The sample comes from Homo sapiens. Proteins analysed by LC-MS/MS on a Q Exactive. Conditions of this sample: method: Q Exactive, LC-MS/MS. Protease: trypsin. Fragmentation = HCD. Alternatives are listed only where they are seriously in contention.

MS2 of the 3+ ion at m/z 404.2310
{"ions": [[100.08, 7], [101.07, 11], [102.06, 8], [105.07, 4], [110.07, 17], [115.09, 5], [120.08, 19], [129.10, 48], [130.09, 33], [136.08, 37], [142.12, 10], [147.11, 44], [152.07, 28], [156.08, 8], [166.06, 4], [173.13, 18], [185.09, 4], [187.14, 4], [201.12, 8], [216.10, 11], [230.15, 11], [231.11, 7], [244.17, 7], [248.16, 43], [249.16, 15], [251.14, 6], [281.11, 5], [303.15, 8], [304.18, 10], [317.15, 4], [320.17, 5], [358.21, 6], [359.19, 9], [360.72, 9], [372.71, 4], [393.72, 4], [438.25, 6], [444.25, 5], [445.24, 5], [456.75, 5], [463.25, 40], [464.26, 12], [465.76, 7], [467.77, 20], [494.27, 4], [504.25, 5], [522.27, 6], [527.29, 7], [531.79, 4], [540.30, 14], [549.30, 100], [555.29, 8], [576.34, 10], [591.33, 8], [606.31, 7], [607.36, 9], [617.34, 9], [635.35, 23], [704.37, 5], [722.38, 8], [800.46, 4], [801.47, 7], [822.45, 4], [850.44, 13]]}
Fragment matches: 147.11 (y1 +K), 248.16 (y2 +T), 463.25 (y4 +SQ), 576.34 (y5 +L), 467.77 (y8^2 +RTT), 549.30 (y9^2 +Y), 635.35 (b5), 129.10 (y1-H2O), 130.09 (y1-NH3), 230.15 (y2-H2O), 358.21 (y3-H2O), 359.19 (y3-NH3), 445.24 (y4-H2O), 540.30 (y9-H2O^2), 617.34 (b5-H2O), 249.16 (a2), 173.13 (internal LS-CO), 201.12 (internal LS), 216.10 (internal SQ), 317.15 (internal SQT), 320.17 (internal YR), 522.27 (internal YRTT), 101.07 (Imm-Q), 136.08 (Imm-Y)
What it could be:
1) LYRTTLSQTK, 0.99
Modifications: none | Formula: C53H91N15O17 | Calculated mass: 1209.6717 Da | Precursor error: -0.5 ppm | Matched intensity: 63%